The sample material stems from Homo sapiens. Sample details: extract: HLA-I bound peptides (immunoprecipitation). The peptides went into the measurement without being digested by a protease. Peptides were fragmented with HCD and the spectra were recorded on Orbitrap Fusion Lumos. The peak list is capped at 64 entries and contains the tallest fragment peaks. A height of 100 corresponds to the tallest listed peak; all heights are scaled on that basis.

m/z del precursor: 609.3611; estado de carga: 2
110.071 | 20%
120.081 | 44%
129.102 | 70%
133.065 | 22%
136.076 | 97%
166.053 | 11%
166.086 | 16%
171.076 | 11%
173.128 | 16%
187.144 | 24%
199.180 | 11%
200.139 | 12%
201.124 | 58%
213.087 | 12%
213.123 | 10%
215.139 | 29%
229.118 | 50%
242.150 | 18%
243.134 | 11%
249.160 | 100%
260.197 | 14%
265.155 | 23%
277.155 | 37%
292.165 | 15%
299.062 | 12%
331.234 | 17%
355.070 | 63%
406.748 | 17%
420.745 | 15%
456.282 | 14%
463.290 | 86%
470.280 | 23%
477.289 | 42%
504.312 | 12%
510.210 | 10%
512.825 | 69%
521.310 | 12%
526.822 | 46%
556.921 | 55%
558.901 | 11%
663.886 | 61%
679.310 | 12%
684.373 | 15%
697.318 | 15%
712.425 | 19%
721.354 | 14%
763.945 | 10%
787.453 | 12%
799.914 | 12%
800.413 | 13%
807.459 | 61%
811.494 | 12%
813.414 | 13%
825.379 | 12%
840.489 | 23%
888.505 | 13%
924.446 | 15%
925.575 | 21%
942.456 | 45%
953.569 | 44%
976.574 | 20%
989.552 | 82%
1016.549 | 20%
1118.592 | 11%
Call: LQKRQWIVF
Confidence in the match: very high
Mods: none
Formula: C59H92N16O12
Error: -0.3 ppm
Bond coverage: 4 of 8
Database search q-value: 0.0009
Taxon: Homo sapiens
Labelled peaks:
120.081,imm(F)
166.086,y1
242.150,b2
265.155,y2
420.745,b6(2+)
477.289,b7(2+)
526.822,b8(2+)
840.489,b6
925.575,a7
953.569,b7
976.574,y7
Further peaks fit a co-eluting peptide: VETTEDLVAKL [z=2] - b2 229.118, y2 260.197, y3 331.234, y7 787.453, y8 888.505, y9 989.552, y10 1118.592